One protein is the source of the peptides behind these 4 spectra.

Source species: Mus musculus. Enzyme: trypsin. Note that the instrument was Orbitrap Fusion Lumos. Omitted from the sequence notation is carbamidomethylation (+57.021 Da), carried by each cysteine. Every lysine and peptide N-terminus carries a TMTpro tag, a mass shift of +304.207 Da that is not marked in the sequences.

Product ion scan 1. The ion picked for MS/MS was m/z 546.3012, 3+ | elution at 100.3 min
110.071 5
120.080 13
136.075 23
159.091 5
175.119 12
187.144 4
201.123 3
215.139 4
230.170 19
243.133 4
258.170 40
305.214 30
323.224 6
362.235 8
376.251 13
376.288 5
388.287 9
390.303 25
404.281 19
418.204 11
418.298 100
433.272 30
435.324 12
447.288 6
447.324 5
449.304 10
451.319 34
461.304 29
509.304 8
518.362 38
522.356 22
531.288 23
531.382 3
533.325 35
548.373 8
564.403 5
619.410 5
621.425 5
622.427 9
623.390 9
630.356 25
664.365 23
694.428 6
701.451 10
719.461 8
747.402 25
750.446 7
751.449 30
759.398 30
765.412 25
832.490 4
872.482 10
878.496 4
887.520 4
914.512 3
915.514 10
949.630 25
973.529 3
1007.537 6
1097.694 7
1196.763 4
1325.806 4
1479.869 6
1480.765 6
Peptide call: VEMTLEVLNER (confidence 99%)
Matched peaks: y1 175.119 | cleaved tag 305.214 | a1 376.288 | b1 404.281 | y3 418.204 | y4 531.288 | b2 533.325 | y5 630.356 | b3 664.365 | b4-H2O 747.402 | y6 759.398 | b4 765.412 | y7 872.482 | b5 878.496 | y8 973.529 | b6 1007.537

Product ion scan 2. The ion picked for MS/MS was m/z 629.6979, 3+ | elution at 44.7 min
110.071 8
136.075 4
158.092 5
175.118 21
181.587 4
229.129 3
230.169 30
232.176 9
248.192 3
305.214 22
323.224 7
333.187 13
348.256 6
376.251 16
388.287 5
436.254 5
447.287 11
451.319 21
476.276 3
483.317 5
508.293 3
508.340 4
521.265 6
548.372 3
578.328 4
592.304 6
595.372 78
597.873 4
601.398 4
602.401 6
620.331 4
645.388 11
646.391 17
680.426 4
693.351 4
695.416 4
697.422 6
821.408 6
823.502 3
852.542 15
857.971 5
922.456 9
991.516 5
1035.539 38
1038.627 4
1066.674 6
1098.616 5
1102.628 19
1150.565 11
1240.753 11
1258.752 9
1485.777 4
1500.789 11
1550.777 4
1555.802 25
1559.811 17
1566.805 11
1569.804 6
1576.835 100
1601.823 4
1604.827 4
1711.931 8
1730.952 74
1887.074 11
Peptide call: KDLTQTASSTAR (confidence 99%)
Matched peaks: y1-NH3 158.092 | y1 175.118 | y2-NH3 229.129 | cleaved tag 305.214 | b3++ 483.317 | y5 521.265 | y6 592.304 | b5++ 597.873 | y7 693.351 | y8 821.408 | b2 852.542 | y9 922.456 | y10 1035.539 | b4 1066.674 | y11 1150.565 | precursor 1887.074

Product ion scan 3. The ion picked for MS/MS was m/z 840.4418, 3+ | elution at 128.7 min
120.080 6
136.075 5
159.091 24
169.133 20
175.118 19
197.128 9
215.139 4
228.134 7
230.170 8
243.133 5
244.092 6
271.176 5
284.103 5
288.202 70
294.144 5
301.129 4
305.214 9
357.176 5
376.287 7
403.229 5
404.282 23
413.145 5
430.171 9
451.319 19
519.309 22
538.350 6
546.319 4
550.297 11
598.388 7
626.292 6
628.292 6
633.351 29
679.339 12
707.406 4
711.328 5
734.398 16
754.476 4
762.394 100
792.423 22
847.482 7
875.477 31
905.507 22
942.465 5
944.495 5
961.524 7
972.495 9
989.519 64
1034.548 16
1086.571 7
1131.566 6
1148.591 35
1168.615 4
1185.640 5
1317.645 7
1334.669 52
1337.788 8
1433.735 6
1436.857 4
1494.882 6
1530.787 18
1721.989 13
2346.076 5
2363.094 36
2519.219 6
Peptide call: VDNELNPVWNEILEFDLR (confidence 99%)
Matched peaks: F immonium 120.080 | W immonium 159.091 | internal PV-CO 169.133 | y1 175.118 | internal PV 197.128 | internal EL-CO 215.139 | internal LN 228.134 | internal EL 243.133 | internal NE 244.092 | y2-NH3 271.176 | y2 288.202 | internal WN 301.129 | cleaved tag 305.214 | internal NEL 357.176 | a1 376.287 | y3 403.229 | b1 404.282 | internal WNE 430.171 | b2 519.309 | y4 550.297 | internal PVWNE 626.292 | b3 633.351 | y5 679.339 | a4 734.398 | b4 762.394 | y6 792.423 | a5 847.482 | b5 875.477 | y7 905.507 | a6 961.524 | b6-NH3 972.495 | b6 989.519 | y8 1034.548 | b7 1086.571 | y9-NH3 1131.566 | y9 1148.591 | b8-NH3 1168.615 | b8 1185.640 | y10-NH3 1317.645 | y10 1334.669 | y11 1433.735 | y12 1530.787

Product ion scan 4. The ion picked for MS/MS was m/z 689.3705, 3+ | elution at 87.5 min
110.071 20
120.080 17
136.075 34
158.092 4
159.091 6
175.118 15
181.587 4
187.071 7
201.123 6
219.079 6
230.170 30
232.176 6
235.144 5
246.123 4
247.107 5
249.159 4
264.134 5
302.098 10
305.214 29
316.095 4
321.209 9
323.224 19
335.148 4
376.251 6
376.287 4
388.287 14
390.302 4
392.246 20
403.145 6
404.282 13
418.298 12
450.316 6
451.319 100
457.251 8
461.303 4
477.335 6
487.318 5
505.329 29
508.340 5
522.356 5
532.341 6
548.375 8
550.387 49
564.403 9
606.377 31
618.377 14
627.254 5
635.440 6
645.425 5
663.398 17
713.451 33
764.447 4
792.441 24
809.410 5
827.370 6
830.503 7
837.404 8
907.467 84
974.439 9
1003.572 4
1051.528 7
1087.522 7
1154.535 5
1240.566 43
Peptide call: SITGEDMSDIYVK (confidence 99%)
Matched peaks: Y immonium 136.075 | internal GE 187.071 | internal MS 219.079 | internal GED 302.098 | cleaved tag 305.214 | b1 392.246 | internal TGED 403.145 | y1 451.319 | a2 477.335 | b2-H2O 487.318 | b2 505.329 | y2 550.387 | b3 606.377 | b4 663.398 | y3 713.451 | a5 764.447 | b5 792.441 | b6 907.467 | b9 1240.566

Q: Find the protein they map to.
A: Myoferlin (Myof, Q69ZN7).